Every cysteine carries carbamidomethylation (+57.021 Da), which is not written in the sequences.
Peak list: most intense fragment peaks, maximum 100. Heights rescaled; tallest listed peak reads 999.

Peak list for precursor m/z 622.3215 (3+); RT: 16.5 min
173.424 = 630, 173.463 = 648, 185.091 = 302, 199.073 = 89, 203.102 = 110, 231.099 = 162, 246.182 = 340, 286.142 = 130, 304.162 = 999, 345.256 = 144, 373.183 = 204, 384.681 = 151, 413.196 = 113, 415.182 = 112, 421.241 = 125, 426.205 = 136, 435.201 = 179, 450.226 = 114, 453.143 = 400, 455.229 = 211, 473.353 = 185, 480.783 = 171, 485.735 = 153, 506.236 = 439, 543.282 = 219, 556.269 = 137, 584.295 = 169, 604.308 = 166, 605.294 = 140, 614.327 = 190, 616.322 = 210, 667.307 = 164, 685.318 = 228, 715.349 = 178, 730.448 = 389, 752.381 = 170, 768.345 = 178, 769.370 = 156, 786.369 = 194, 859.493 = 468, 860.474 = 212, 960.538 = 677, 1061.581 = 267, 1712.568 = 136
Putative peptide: ESKQETTTTEEQKVVK
P(correct): 90%
Precursor error: +0.1 ppm
Explained intensity: 34%
Bond coverage: 7 of 15
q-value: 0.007
Protein match: Efflux transporter, RND family, MFP subunit (HMPREF0397_1743, D5REV8)
Position in protein: 29-44
Protein's organism: Fusobacterium nucleatum
Order taken from the database: E1-T7, E11-Q12, V15-K16
Fragment annotation: 199.073 b2-H2O, 246.182 y2, 345.256 y3, 421.241 y7-H2O++, 455.229 b4-H2O, 473.353 y4, 616.322 precursor-H2O+++, 685.318 b6-H2O, 730.448 y6, 752.381 y13-NH3++, 786.369 b7-H2O, 859.493 y7, 960.538 y8, 1061.581 y9

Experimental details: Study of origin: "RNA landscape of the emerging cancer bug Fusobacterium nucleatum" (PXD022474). organism=Fusobacterium nucleatum subsp. nucleatum ATCC 23726. Sample conditions: strain: ATCC 23726. Proteolytic enzyme: trypsin. Measured on Orbitrap Fusion (HCD).